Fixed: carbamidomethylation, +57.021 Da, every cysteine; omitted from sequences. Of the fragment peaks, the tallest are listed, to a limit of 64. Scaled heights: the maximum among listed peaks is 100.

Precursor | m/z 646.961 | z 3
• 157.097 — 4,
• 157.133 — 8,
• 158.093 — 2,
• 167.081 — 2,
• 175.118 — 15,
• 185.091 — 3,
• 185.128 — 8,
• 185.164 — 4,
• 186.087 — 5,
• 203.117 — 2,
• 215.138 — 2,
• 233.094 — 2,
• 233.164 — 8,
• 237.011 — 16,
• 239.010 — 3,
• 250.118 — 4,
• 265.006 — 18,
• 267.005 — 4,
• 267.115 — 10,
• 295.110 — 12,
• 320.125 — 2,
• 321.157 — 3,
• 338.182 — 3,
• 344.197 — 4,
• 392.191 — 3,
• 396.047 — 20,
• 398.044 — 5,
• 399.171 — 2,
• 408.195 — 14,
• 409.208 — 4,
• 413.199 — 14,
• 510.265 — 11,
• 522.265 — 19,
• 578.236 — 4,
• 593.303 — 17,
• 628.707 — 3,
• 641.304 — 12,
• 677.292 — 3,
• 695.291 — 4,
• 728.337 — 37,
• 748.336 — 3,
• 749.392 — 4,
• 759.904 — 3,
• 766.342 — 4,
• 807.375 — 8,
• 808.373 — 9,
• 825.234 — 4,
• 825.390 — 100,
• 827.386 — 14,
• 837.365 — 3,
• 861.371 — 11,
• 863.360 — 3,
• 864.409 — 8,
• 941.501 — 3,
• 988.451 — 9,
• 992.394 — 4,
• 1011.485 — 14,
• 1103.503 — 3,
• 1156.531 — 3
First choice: M(ox)FITEGAANYPSMTAYR
Est. probability: 99%
Modified residues: oxidation on M1; Elemental formula: C85H127N21O27S2; Calculated monoisotopic mass: 1937.8652 Da; Intensity explained: 55%; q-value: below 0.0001; Source protein: Ketol-acid reductoisomerase (NADP(+)) (ilvC, Q9HVA2); Residues: 289-305; Taxon: Pseudomonas aeruginosa; Observed mass: 1937.861 Da
Peak annotations:
175.118,y1
338.182,y2
510.265,y4
641.304,y5
321.157,y5++
728.337,y6
825.390,y7
413.199,y7++
988.451,y8
295.110,b2
408.195,b3
766.342,b7
158.093,y1-NH3
392.191,y3-NH3
807.375,y7-H2O
344.197,b3-CH4SO
677.292,b6-H2O
748.336,b7-H2O
267.115,a2
157.097,internal-PS-CO
167.081,internal-PS-H2O
185.091,internal-PS
186.087,internal-AN
215.138,internal-IT
233.094,internal-MT
320.125,internal-SMT

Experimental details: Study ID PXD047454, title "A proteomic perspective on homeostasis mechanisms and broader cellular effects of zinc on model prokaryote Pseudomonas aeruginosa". Sample origin: Pseudomonas aeruginosa PAO1. Conditions of this sample: material: cells; medium: M9 minimal medium; time: 16 h (mid-log phase). The protein sample was treated with trypsin for digestion. Which instrument? Q Exactive.